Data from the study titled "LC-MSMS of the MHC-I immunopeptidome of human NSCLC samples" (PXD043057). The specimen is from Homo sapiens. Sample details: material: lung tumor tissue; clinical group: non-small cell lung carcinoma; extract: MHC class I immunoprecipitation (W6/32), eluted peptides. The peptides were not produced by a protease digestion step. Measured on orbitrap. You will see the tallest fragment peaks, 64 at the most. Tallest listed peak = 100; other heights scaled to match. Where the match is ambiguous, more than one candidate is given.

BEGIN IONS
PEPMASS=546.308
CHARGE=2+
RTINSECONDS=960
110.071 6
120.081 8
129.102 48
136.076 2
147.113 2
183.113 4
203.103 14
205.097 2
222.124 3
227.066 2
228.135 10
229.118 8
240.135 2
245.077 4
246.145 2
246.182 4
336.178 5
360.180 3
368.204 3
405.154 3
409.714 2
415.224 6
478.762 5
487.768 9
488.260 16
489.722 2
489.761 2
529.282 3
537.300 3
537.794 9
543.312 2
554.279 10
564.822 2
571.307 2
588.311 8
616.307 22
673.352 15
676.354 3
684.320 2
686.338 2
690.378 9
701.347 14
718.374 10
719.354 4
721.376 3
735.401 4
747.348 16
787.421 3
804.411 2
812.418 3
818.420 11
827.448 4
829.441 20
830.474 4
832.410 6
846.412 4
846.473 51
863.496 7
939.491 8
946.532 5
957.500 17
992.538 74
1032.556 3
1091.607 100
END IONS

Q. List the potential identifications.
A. RRSGNFKQV [near certain, 99%]

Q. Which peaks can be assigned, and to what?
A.
- y2 +QV, 246.15
- b5, 571.31
- b6 +F, 718.37
- b7 +K, 846.47
- b8^2+ +Q, 487.77
- y2-H2O, 228.14
- y2-NH3, 229.12
- b5-NH3, 554.28
- b6-NH3, 701.35
- b7-NH3, 829.44
- b7-NH3^2+, 415.22
- b8-NH3, 957.50
- b8-H2O^2+, 478.76
- a5, 543.31
- a6, 690.38
- precursor-H2O^2+, 537.30
- precursor-NH3^2+, 537.79
- precursor, 1091.61
- imm F, 120.08

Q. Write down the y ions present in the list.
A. y2.

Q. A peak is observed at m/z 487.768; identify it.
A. Peak m/z 487.768 -> b8^2+: the first 8 residues (RRSGNFKQ), charge 2+.

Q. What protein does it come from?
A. Dedicator of cytokinesis protein 4 (DOCK4, Q8N1I0), residues 1098 to 1106.